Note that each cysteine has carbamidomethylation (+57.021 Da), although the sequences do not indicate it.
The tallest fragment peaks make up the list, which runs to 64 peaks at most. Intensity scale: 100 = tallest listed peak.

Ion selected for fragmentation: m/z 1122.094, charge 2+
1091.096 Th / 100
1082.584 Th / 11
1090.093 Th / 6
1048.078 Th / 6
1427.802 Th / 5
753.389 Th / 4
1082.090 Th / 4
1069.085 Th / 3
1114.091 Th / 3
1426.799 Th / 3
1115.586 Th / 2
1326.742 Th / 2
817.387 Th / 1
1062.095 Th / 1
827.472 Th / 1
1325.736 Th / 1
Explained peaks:
827.472  y(9)
1325.736  y(15)
1426.799  y(16) +T
817.387  b(7)
753.389  b(7)-CH4SO
1090.093  parent-CH4SO++
1326.742  y(15) 13C
ID: RGM(ox)EVIDTGAALSVPVGGATLGR
Est. probability: 60%

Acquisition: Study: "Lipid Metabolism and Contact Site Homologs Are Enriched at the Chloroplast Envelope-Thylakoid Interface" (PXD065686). Sample species: Lathyrus oleraceus. Recorded for this sample: material: chloroplast membrane fraction; extract: sucrose gradient membrane fraction, in-gel tryptic digest. Enzymatic digestion was performed using trypsin. The instrument in this experiment was Orbitrap Eclipse.